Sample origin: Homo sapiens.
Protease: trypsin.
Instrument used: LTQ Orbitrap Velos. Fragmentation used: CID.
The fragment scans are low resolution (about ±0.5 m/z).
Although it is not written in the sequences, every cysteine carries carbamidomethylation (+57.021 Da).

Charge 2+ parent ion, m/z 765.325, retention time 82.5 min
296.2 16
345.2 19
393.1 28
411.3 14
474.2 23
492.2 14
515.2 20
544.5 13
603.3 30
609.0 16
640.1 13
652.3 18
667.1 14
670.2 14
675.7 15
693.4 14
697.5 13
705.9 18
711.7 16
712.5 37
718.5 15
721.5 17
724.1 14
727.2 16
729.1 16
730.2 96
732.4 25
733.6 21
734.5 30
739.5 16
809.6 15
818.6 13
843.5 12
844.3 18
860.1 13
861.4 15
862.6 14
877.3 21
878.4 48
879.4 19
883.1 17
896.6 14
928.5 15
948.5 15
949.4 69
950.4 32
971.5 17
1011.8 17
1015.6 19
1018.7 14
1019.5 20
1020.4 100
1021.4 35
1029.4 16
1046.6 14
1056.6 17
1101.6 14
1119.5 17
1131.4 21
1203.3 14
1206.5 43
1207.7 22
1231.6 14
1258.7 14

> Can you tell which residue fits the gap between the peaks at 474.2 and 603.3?
With a residue mass of 129.0, glutamate (E) matches the gap of 129.1.

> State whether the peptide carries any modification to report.
Yes, it has a heavy SILAC label on R12.

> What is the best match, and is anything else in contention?
CYSVAAQFEECR[Label:13C(6)15N(4)] (99%)

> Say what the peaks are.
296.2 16 a2
345.2 19 y2
393.1 28 b3-H2O
411.3 14 b3
474.2 23 y3
492.2 14 b4-H2O
515.2 20 ?
544.5 13 ?
603.3 30 y4
609.0 16 ?
640.1 13 ?
652.3 18 b6
667.1 14 ?
670.2 14 ?
675.7 15 ?
693.4 14 ?
697.5 13 ?
705.9 18 ?
711.7 16 ?
712.5 37 ?
718.5 15 ?
721.5 17 ?
724.1 14 ?
727.2 16 ?
729.1 16 ?
730.2 96 ?
732.4 25 ?
733.6 21 ?
734.5 30 ?
739.5 16 ?
809.6 15 ?
818.6 13 ?
843.5 12 ?
844.3 18 ?
860.1 13 ?
861.4 15 ?
862.6 14 ?
877.3 21 ?
878.4 48 y6
879.4 19 y6 isotope
883.1 17 ?
896.6 14 ?
928.5 15 ?
948.5 15 ?
949.4 69 y7
950.4 32 y7 isotope
971.5 17 ?
1011.8 17 ?
1015.6 19 ?
1018.7 14 ?
1019.5 20 ?
1020.4 100 y8
1021.4 35 y8 isotope
1029.4 16 ?
1046.6 14 ?
1056.6 17 b9
1101.6 14 ?
1119.5 17 y9
1131.4 21 ?
1203.3 14 ?
1206.5 43 y10
1207.7 22 y10 isotope
1231.6 14 ?
1258.7 14 ?